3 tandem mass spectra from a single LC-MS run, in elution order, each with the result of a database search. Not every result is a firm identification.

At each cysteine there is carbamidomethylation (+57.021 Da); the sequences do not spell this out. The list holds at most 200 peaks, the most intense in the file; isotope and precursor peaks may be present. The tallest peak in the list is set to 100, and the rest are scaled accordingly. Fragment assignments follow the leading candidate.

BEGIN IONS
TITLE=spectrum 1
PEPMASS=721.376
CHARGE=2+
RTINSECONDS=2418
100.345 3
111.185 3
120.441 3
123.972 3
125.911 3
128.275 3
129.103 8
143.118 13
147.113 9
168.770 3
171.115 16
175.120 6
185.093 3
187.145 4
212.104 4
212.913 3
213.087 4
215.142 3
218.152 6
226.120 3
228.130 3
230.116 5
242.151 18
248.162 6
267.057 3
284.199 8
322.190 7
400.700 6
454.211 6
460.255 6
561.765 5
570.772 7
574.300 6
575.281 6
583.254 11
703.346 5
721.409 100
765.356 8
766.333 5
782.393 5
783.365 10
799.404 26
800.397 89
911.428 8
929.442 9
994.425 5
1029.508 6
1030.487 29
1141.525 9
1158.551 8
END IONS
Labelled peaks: y1+ at 147.11; y2+ at 218.15; y4+ at 460.26; y5+ at 574.30; y6+ at 703.35; y7+ at 800.40; y7++ at 400.70; y8+ at 929.44; y9+ at 1030.49; y10+ at 1158.55; b2+ at 171.12; b3+ at 284.20; y1-H2O+ at 129.10; y7-NH3+ at 783.37; y8-H2O+ at 911.43; y10-NH3+ at 1141.53; y10-H2O++ at 570.77; a2+ at 143.12; QT-H2O internal at 212.10; QT internal at 230.12; LQ internal at 242.15; PQ(+0.98)NNQ internal at 583.25
Possible sequences:
  GLLQTEPQ(+0.98)NNQAK | possible
  GLLQTEPQN(+0.98)NQAK | possible

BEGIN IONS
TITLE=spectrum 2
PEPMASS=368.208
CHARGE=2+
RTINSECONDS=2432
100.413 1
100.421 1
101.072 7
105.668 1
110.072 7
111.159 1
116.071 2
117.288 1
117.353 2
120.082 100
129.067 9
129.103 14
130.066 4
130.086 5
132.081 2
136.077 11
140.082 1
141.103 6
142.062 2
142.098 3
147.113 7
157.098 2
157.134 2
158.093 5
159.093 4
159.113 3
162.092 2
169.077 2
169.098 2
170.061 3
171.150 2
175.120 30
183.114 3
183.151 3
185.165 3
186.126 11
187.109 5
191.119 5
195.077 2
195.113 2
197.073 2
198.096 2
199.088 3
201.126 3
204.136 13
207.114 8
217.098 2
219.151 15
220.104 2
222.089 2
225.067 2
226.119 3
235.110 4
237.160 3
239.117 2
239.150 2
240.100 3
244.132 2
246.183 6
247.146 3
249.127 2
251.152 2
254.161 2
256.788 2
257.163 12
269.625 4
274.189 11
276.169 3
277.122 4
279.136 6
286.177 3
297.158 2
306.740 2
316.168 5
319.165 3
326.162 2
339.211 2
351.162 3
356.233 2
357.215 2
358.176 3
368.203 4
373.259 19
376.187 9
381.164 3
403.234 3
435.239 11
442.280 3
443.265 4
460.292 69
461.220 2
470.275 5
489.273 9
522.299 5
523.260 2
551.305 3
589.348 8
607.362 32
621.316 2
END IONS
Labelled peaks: y1+ at 147.11; y2+ at 204.14; y3+ at 319.17; y4+ at 376.19; y5+ at 489.27; b2+ at 247.15; y1-H2O+ at 129.10; y1-NH3+ at 130.09; y2-H2O+ at 186.13; y2-NH3+ at 187.11; y4-H2O+ at 358.18; a2+ at 219.15; immonium F at 120.08
Possible sequences:
  FVIGN(+0.98)GK | likely

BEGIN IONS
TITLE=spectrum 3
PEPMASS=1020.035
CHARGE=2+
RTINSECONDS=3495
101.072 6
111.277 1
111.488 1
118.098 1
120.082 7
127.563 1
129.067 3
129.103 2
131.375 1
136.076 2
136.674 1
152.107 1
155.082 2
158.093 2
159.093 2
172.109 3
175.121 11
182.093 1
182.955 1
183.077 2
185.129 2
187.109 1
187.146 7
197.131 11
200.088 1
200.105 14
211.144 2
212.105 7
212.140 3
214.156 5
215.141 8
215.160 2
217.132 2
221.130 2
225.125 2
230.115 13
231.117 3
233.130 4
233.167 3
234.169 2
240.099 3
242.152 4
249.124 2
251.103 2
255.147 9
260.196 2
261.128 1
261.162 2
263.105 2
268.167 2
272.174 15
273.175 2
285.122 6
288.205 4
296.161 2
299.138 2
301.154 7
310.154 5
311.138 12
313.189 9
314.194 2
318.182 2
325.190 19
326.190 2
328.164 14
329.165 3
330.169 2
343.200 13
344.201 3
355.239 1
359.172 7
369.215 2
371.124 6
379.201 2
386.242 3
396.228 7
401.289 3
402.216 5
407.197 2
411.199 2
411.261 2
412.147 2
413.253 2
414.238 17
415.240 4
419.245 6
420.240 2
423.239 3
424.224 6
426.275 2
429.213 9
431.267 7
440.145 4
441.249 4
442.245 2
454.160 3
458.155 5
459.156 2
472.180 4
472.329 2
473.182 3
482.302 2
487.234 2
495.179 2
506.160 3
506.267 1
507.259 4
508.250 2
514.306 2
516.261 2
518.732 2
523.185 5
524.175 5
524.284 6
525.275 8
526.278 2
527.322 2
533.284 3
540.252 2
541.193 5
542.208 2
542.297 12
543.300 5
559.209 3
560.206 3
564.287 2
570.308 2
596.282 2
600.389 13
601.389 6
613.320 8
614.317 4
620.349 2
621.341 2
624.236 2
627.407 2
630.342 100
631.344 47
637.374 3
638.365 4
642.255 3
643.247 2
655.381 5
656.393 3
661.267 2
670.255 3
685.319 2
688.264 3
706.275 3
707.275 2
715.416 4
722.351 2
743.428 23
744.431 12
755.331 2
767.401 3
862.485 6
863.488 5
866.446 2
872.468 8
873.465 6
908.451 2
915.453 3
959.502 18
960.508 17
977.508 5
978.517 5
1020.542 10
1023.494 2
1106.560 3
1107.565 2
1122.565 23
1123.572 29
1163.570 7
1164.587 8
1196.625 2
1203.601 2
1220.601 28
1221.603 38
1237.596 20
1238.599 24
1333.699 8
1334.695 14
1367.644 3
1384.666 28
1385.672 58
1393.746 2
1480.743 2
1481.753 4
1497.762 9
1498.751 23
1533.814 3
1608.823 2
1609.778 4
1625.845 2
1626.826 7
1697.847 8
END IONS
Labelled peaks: y11+ at 1123.57; y12+ at 1238.60; y13+ at 1385.67; b2+ at 215.14; b3+ at 343.20; y1-H2O+ at 129.10; y10-NH3++ at 525.28; y11-NH3+ at 1106.56; y12-H2O+ at 1220.60; y13-H2O+ at 1367.64; b2-H2O+ at 197.13; b3-H2O+ at 325.19; a2+ at 187.15; AGA internal at 200.11; immonium Q at 101.07; immonium F at 120.08; immonium Y at 136.08; b3-H2O+ isotope at 326.19; b3+ isotope at 344.20; y11-NH3+ isotope at 1107.57; y12-H2O+ isotope at 1221.60
Possible sequences:
  ITQLTPFN(+0.98)GYAGAKAQTEK | unlikely
  ITQLTPFNGYAGAKAQTEK isolated at M+1 | unlikely

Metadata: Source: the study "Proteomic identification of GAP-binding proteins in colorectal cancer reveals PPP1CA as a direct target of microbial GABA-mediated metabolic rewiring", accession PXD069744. Sample: Homo sapiens. For digestion, trypsin was used. Instrument: Orbitrap Fusion Lumos, HCD.